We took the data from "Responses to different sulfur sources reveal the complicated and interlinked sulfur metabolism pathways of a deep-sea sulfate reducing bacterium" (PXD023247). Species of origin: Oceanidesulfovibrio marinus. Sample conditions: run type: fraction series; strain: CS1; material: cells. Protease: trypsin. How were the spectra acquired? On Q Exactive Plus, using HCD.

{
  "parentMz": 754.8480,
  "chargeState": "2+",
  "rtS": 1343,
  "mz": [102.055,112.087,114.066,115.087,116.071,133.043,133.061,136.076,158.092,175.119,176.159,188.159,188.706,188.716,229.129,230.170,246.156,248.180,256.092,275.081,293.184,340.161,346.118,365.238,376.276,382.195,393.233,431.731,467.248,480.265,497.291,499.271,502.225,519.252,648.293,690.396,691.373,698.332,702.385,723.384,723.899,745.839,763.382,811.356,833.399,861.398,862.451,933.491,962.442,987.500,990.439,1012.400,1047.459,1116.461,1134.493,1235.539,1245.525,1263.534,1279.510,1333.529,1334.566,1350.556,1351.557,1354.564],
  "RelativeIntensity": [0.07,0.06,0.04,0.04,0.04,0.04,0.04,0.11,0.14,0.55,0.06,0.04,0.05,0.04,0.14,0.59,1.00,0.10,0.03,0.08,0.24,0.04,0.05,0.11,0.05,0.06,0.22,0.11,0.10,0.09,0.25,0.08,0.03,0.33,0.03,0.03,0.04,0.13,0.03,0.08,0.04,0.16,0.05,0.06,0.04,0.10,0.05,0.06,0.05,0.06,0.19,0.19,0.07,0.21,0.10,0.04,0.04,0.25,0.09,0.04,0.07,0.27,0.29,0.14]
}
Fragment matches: 246.156 y2; 230.170 cleaved tag; 175.119 y1; 519.252 y5; 1263.534 b8; 393.233 b1; 1116.461 y9; 990.439 b5; 1012.400 y8-NH3; 745.839 prec-H2O^2+; 158.092 y1-NH3; 229.129 y2-NH3; 698.332 b3; 365.238 a1; 136.076 imm Y; 861.398 b4; 1134.493 b7; 480.265 b2; 1047.459 b6; 1334.566 b9; 102.055 imm E; 811.356 y7; 112.087 imm R-NH3; 962.442 a5; 1235.539 a8; 833.399 a4; 1245.525 b8-H2O; 502.225 y5-NH3; 648.293 y6
Call: [+229.1629]-YSW[+31.9898]YEGSEAR
Match probability: 90%
Next best: n/a
Theoretical neutral mass: 1507.6782 Da; Matched intensity: 64%; Precursor neutral mass: 1507.681 Da